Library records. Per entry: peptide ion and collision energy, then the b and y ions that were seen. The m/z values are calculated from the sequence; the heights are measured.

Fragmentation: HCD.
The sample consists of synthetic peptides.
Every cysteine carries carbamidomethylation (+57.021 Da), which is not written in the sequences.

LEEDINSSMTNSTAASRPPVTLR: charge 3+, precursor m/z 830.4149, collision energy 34
175.119 145 y1
243.134 402 b2
372.177 54 b3
487.203 228 b4
534.320 27 y10^2
584.844 27 y11^2
628.359 33 y12^2
682.425 164 y6
685.381 68 y13^2
735.905 256 y14^2
801.425 247 y15^2
844.941 398 y16^2
888.457 645 y17^2
945.479 999 y18^2
1002.021 315 y19^2
1050.997 34 b20^2
1059.534 300 y20^2
1124.055 336 y21^2
1188.577 56 y22^2

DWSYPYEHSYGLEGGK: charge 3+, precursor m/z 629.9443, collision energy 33
147.113 184 y1
204.134 108 y2
261.156 500 y3
302.114 328 b2
389.146 62 b3
390.198 112 y4
474.233 97 y9^2
503.282 61 y5
538.754 47 y10^2
560.304 141 y6
620.286 133 y11^2
668.812 999 y12^2
723.367 165 y7
750.344 136 y13^2
793.860 71 y14^2
810.399 305 y8
947.458 345 y9
1076.501 262 y10
1239.564 143 y11
1336.617 194 y12

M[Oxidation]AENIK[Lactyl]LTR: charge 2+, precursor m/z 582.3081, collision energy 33
175.119 738 y1
219.080 603 b2
276.167 337 y2
348.122 292 b3
351.729 72 y5^2
389.251 530 y3
462.165 115 b4
473.272 134 y7^2
575.249 57 b5
589.367 922 y4
702.451 378 y5
816.494 999 y6
945.536 977 y7
1016.573 429 y8

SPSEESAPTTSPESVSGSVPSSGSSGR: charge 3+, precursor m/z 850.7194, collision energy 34
175.119 48 y1
185.092 52 b2
272.124 19 b3
319.172 13 y3
367.675 107 y8^2
401.167 25 b4
406.204 13 y4
463.226 31 y5
530.209 45 b5
550.258 61 y6
617.241 22 b6
637.290 68 y7
688.278 117 b7
734.343 999 y8
738.850 11 y16^2
785.331 12 b8
886.379 31 b9
920.443 72 y10
977.465 193 y11
987.427 44 b10
1064.497 290 y12
1074.459 135 b11
1163.565 32 y13
1250.597 40 y14
1300.554 15 b13
1379.640 11 y15
1387.586 16 b14
1476.693 31 y16

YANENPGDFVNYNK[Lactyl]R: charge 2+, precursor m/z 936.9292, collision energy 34
175.119 261 y1
235.108 145 b2
349.151 140 b3
375.235 53 y2
478.193 76 b4
489.278 96 y3
592.236 63 b5
641.315 51 y10^2
652.341 107 y4
766.384 311 y5
865.453 198 y6
1012.521 384 y7
1127.548 117 y8
1184.569 143 y9
1281.622 999 y10
1395.665 172 y11
1524.708 78 y12

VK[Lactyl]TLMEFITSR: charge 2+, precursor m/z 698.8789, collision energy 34
175.119 499 y1
300.192 517 b2
363.199 81 y3
401.239 392 b3
623.351 118 y5
752.394 158 y6
883.434 440 y7
996.518 313 y8
1097.566 999 y9
1297.682 90 y10

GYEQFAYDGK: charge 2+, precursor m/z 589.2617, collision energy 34
147.113 213 y1
204.134 872 y2
221.092 786 b2
277.134 21 y5^2
319.161 764 y3
350.135 250 b3
482.225 824 y4
553.262 897 y5
625.262 33 b5
700.330 999 y6
828.389 249 y7
957.431 449 y8

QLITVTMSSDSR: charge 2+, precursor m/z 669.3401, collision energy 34
175.119 781 y1
242.150 410 b2
262.151 768 y2
355.234 169 b3
377.178 33 y3
464.210 70 y4
551.242 183 y5
682.282 205 y6
783.330 880 y7
882.399 403 y8
983.446 999 y9
1096.530 711 y10
1209.614 37 y11

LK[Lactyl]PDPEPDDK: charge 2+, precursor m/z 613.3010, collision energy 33
147.113 101 y1
262.140 121 y2
302.135 9 y5^2
314.207 360 b2
350.661 23 y6^2
377.167 18 y3
408.175 4 y7^2
411.260 3 b3
456.701 49 y8^2
474.219 682 y4
556.759 52 y9^2
603.262 27 y5
700.315 999 y6
815.342 76 y7
912.395 886 y8
1112.511 7 y9

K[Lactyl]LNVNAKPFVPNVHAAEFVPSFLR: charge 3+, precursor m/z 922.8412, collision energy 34
175.119 922 y1
218.139 46 y3^2
288.203 62 y2
314.207 361 b2
428.250 62 b3
619.356 426 y5
637.338 151 y11^2
792.420 753 y14^2
841.954 129 y15^2
865.493 237 y7
964.015 437 y17^2
994.536 201 y8
1065.573 534 y9
1136.610 630 y10
1273.669 418 y11
1486.780 76 y13
1583.833 999 y14
1927.022 164 y17

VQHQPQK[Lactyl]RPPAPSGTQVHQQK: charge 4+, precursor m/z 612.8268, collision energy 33
147.113 241 y1
228.134 350 b2
270.648 190 y4^2
275.171 125 y2
320.182 59 y5^2
365.193 652 b3
391.216 42 b9^3
403.230 177 y3
434.735 51 y7^2
493.252 570 b4
537.794 120 b8^2
540.289 677 y4
555.289 260 y10^2
561.297 91 b15^3
639.357 399 y5
652.685 999 y17^3
670.365 654 b11^2
682.692 44 b18^3
687.860 160 y13^2
695.371 69 y18^3
741.058 428 y19^3
762.408 78 b13^2
765.910 80 y14^2
767.416 201 y6
790.918 224 b14^2
841.442 361 b15^2
865.968 155 y15^2
905.471 224 b16^2
925.485 147 y8
929.998 61 y16^2
978.524 908 y17^2
1012.517 126 y9
1074.580 55 b8
1109.570 202 y10
1171.633 68 b9
1374.712 43 y13

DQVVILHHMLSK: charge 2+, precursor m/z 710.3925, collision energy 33
147.113 98 y1
234.145 153 y2
244.093 999 b2
343.161 478 b3
347.229 82 y3
442.230 162 b4
478.269 65 y4
489.781 30 y8^2
539.315 51 y9^2
555.314 32 b5
588.850 45 y10^2
615.328 220 y5
752.387 236 y6
805.457 63 b7
865.471 234 y7
942.516 62 b8
978.555 332 y8
1073.556 25 b9
1077.624 373 y9
1176.692 140 y10
1186.640 35 b10